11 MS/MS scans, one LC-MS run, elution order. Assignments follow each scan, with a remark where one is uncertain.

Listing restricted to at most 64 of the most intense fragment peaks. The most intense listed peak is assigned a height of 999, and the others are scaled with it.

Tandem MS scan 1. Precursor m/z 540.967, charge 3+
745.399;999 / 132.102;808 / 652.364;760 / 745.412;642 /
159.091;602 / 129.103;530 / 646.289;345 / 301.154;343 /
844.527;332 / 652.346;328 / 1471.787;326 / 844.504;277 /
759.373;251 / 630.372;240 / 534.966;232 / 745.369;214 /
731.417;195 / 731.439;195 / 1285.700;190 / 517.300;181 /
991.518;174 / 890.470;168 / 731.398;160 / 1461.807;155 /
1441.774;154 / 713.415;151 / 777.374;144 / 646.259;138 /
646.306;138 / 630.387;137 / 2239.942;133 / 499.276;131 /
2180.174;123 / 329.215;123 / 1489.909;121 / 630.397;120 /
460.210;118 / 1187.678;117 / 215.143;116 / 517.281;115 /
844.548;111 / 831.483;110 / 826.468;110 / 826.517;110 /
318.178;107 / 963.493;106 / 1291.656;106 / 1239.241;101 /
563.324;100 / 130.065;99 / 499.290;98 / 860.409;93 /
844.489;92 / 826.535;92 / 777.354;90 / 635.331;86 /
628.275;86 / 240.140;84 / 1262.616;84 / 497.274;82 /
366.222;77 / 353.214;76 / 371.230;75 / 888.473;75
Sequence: KVTSTLTIKESDWL
Conf.: 0.99
Formula: C73H121N17O24
Intensity explained: 48%
Peak assignments: {"y1": 132.102, "y2": 318.178, "y6": 777.374, "y7": 890.470, "y8": 991.518, "b3": 329.215, "b5": 517.300, "b6": 630.387, "b7": 731.439, "b7++": 366.222, "b8": 844.504, "b12++": 652.364, "b13++": 745.399, "y6-H2O": 759.373, "b5-H2O": 499.290, "b7-H2O": 713.415, "b8-H2O": 826.517, "b12-H2O": 1285.700, "b13-H2O": 1471.787, "precursor-H2O+++": 534.966, "internal IKE": 371.230, "imm W": 159.091}

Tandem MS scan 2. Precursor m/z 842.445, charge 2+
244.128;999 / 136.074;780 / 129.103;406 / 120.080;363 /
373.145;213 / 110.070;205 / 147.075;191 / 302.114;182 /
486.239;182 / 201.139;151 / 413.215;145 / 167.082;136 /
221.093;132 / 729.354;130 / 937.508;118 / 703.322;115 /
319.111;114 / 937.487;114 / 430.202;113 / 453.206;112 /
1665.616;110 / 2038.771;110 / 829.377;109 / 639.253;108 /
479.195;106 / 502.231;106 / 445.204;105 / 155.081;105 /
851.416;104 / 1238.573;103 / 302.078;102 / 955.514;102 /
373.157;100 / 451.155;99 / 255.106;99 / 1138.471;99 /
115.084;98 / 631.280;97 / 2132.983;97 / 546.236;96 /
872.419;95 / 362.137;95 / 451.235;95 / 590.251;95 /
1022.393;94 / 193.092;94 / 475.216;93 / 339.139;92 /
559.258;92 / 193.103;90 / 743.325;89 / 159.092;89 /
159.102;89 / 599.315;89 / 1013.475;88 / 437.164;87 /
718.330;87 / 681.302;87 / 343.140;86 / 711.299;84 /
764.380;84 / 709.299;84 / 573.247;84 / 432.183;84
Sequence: KDPATVSLRQNETPQ
Conf.: 0.60
Peak assignments: {"y1": 147.075, "y7": 872.419, "b2": 244.128}

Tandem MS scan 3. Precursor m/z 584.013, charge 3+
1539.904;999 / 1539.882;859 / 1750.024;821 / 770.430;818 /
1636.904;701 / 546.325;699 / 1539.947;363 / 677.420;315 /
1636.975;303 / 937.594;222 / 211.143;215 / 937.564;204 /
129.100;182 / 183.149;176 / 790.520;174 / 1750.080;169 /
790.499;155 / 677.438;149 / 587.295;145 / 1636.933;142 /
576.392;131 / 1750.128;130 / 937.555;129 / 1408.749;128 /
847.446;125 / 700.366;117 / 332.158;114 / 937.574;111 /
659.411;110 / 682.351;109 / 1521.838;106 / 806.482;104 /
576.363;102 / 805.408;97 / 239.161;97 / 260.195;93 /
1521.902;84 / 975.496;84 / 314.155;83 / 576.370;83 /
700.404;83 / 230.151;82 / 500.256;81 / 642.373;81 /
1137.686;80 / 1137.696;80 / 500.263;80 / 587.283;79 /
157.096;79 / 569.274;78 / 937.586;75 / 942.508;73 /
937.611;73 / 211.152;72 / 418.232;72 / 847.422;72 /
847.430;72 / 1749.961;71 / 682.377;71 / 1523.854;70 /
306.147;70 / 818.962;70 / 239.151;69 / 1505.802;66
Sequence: IPPSFASIFLTKSTKL
Conf.: 0.99
Formula: C84H136N18O22
Intensity explained: 34%
Peak assignments: {"y2": 260.195, "y5": 576.370, "y6": 677.420, "y7": 790.499, "y8": 937.574, "y10": 1137.686, "y14": 1539.882, "y14++": 770.430, "y15": 1636.933, "y15++": 818.962, "b2": 211.143, "b7": 700.366, "y6-H2O": 659.411, "y14-H2O": 1521.838, "b7-H2O": 682.351, "b9-H2O": 942.508, "a2": 183.149, "internal SFA": 306.147, "internal PSF": 332.158, "internal TKST": 418.232, "internal PPSFAS": 587.283}

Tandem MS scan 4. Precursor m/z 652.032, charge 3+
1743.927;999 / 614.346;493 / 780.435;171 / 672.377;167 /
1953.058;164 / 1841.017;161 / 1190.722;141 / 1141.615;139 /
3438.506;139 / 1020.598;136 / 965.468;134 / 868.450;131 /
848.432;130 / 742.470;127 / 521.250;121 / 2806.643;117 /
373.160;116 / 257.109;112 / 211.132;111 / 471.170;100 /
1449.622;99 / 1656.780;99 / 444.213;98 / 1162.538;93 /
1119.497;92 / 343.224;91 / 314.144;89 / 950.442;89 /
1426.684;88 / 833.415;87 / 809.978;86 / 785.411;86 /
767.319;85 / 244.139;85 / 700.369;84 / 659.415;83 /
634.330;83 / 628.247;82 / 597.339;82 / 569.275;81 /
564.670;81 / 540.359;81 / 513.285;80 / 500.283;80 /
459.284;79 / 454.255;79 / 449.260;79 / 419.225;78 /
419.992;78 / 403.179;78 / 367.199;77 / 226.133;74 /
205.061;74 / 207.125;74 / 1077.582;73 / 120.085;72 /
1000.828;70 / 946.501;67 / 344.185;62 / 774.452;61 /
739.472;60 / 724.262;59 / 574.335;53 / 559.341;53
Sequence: IPPSFASIFLTKSTKLTC
Conf.: 0.90
Formula: C91H148N20O25S
Intensity explained: 27%
Peak assignments: {"y7": 780.435, "y10": 1141.615, "y16": 1743.927, "y17": 1841.017, "b7": 700.369, "b15++": 809.978, "y2-H2O": 205.061, "y6-H2O": 634.330, "a7": 672.377}

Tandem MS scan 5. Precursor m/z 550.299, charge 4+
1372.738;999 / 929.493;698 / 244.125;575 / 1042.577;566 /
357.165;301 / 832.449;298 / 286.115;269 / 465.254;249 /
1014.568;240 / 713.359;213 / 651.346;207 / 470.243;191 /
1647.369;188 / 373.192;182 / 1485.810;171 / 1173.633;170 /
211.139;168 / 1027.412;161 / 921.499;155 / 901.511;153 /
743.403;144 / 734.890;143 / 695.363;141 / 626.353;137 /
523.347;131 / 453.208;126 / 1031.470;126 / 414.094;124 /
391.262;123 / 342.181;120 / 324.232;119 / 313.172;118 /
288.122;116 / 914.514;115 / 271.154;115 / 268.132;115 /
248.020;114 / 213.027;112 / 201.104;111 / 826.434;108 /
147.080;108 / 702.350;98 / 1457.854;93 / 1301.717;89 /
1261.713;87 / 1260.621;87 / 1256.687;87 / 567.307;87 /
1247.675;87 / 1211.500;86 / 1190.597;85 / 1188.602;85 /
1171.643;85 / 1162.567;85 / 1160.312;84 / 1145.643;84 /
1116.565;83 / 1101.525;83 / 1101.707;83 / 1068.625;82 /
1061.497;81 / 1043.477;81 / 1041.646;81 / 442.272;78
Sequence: KMRMATPLLMQALPMGALPQ
Conf.: 0.90
Formula: C96H168N26O24S4
Intensity explained: 46%
Taxon: Homo sapiens
Peak assignments: {"y2": 244.125, "y7": 713.359, "y8": 826.434, "b8": 929.493, "b8++": 465.254, "b9": 1042.577, "b10": 1173.633, "b11++": 651.346, "b12": 1372.738, "b13": 1485.810, "b13++": 743.403, "b17++": 921.499, "b6-NH3": 702.350, "b13-NH3++": 734.890, "a8": 901.511, "internal LPM": 342.181, "internal PMGAL": 470.243}

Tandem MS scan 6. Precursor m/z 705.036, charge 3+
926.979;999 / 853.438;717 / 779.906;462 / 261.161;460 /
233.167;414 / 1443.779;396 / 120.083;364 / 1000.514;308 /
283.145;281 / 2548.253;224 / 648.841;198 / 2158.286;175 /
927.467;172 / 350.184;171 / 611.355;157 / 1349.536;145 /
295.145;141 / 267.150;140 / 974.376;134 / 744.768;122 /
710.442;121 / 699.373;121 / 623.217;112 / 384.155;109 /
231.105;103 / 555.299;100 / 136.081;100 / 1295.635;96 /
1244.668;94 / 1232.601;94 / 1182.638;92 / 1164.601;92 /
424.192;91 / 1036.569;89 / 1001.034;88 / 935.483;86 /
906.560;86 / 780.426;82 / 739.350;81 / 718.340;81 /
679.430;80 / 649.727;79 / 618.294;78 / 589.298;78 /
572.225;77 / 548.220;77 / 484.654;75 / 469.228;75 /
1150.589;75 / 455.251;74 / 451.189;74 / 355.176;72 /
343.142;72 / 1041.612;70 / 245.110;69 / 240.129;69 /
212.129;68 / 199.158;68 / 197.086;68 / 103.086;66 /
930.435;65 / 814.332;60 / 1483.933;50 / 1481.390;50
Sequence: LFFFDFSQNTRVPRLPE
Conf.: 0.90
Formula: C100H145N25O26
Intensity explained: 48%
Taxon: Homo sapiens
Peak assignments: {"y5": 611.355, "y12": 1443.779, "y13++": 779.906, "y14++": 853.438, "y15++": 926.979, "y16++": 1000.514, "b2": 261.161, "b4": 555.299, "a2": 233.167, "internal FF-CO": 267.150, "internal FF": 295.145, "imm F": 120.083}

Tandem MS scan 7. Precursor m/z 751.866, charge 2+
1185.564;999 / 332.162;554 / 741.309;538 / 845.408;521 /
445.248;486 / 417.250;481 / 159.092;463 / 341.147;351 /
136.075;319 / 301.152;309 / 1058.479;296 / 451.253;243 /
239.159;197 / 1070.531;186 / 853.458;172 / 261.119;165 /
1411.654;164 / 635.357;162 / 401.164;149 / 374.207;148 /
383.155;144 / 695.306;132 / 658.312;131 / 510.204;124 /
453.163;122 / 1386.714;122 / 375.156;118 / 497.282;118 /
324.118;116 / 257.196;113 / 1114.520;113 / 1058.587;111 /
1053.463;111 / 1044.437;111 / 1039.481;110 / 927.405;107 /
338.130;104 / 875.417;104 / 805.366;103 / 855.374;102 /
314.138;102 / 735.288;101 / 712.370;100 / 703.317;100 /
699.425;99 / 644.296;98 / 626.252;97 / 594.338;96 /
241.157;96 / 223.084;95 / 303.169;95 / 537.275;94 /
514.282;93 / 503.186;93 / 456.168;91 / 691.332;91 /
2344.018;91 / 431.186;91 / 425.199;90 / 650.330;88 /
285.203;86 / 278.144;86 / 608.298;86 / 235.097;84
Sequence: APYIPSTDPQDWL
Conf.: 0.90
Formula: C70H99N15O22
Intensity explained: 45%
Taxon: Homo sapiens
Peak assignments: {"y5": 658.312, "y9": 1058.479, "b3": 332.162, "b4": 445.248, "b8": 845.408, "b10": 1070.531, "b11": 1185.564, "b7-H2O": 712.370, "a4": 417.250, "internal TDP": 314.138, "internal DPQ": 341.147, "internal PYI": 374.207, "imm Y": 136.075, "imm W": 159.092}

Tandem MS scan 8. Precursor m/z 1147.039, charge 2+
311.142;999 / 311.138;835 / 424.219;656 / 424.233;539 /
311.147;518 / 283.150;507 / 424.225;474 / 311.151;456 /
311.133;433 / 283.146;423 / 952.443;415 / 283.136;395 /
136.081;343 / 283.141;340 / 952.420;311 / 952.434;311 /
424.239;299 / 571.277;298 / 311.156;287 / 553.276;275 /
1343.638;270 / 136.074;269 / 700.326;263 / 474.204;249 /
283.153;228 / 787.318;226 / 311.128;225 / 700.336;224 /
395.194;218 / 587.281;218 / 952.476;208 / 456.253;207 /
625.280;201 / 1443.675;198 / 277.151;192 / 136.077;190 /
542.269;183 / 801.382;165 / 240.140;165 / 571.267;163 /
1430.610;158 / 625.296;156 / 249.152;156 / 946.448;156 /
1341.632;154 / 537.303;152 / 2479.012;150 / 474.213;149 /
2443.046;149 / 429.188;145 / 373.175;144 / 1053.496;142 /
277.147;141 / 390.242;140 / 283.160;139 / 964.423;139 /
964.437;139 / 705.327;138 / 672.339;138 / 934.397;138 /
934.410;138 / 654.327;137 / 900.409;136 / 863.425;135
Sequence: FYLLYYTEFTPTEKDEYA
Conf.: 0.90
Formula: C111H149N19O34
Intensity explained: 19%
Taxon: Homo sapiens
Peak assignments: {"y5": 625.280, "y8": 952.420, "y12": 1430.610, "b2": 311.138, "b3": 424.225, "b4": 537.303, "b6": 863.425, "b10": 1341.632, "y8-H2O": 934.410, "a2": 283.146, "imm Y": 136.077}

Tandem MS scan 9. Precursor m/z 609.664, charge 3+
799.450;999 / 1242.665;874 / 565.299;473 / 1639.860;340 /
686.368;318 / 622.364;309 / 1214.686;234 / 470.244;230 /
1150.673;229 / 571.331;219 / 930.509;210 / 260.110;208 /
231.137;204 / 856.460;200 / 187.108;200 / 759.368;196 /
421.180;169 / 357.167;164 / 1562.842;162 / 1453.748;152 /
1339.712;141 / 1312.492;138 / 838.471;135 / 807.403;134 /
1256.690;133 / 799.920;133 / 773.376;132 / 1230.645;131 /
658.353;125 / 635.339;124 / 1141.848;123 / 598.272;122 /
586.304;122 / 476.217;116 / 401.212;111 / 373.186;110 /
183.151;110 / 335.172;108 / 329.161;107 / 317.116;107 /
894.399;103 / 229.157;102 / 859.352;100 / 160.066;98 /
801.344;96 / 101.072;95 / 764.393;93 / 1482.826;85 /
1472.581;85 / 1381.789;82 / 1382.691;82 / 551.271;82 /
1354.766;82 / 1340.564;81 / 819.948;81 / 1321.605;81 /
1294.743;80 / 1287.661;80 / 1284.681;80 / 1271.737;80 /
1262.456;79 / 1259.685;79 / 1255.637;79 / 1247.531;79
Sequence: RM(ox)ATPLLMQALPMGALP
Conf.: 0.98
Formula: C80H139N21O21S3
Intensity explained: 41%
Taxon: Homo sapiens
Peak assignments: {"y2": 229.157, "b6": 686.368, "b7": 799.450, "b10++": 565.299, "b11": 1242.665, "b12": 1339.712, "b14++": 764.393, "b15++": 799.920, "b16++": 856.460, "b3-H2O": 357.167, "b6-NH3++": 335.172, "b13-NH3": 1453.748, "a11": 1214.686, "internal PMGAL": 470.244, "imm Q": 101.072}

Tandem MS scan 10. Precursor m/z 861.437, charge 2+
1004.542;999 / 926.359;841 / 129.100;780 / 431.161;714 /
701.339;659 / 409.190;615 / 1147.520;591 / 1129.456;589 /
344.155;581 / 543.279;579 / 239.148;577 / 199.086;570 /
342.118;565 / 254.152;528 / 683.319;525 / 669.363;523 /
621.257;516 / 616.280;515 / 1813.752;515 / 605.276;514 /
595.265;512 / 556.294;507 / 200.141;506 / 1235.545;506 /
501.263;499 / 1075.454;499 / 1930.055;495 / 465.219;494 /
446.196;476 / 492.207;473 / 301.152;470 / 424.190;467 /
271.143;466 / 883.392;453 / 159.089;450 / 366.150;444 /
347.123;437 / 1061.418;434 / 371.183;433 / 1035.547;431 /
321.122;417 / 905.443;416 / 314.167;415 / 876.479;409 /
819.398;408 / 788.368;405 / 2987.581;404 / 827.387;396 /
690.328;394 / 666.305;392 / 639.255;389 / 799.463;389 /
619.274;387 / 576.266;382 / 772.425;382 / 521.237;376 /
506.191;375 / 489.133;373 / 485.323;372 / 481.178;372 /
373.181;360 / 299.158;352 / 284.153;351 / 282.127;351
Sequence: EDLNFVTDTAKALADV
Conf.: 0.60
Peak assignments: {"y10": 1004.542, "b5": 619.274, "b7": 819.398, "b13-NH3++": 701.339}

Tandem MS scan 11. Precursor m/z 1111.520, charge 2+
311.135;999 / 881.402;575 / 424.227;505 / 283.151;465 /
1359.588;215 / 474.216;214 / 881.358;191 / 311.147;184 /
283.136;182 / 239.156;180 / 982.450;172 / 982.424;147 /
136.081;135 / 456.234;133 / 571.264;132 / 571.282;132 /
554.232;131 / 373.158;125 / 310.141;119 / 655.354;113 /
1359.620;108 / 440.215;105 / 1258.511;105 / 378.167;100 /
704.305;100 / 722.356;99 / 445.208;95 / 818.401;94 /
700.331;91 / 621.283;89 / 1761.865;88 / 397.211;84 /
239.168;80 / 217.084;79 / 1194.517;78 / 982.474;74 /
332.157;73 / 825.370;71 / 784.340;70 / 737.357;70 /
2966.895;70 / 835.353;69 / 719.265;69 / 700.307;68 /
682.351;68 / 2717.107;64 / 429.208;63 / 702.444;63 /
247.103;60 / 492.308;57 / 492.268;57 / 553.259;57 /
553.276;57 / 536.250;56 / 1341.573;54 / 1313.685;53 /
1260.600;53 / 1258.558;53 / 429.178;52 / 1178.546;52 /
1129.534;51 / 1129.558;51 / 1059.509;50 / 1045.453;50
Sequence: FYLLYYTEFTPTEKDEY
Conf.: 0.90
Formula: C108H144N18O33
Intensity explained: 40%
Taxon: Homo sapiens
Peak assignments: {"y6": 784.340, "y7": 881.402, "y8": 982.424, "y10": 1258.558, "y11": 1359.588, "b2": 311.135, "b3": 424.227, "y11-H2O": 1341.573, "b5-H2O": 682.351, "a2": 283.151, "internal TEF": 378.167}

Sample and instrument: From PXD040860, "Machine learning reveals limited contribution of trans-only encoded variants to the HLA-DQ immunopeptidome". Origin (species): Homo sapiens. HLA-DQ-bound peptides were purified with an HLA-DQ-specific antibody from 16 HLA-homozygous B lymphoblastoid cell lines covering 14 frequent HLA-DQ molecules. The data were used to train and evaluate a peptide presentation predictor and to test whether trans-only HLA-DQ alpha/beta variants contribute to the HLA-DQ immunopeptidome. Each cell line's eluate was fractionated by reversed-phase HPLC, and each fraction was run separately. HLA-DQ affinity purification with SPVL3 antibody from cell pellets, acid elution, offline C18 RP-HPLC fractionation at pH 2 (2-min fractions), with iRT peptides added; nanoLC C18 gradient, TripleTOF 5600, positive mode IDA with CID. Experimental condition: run type: fraction series; strain: IHW09093; material: HLA-homozygous B lymphoblastoid cells; medium: RPMI with 15% fetal bovine serum and sodium pyruvate; extract: HLA-DQ-bound peptides (SPVL3 antibody affinity eluate); fraction: RP-HPLC fraction 26. The analysis was done without digesting the sample with a protease. MS used: TripleTOF 5600.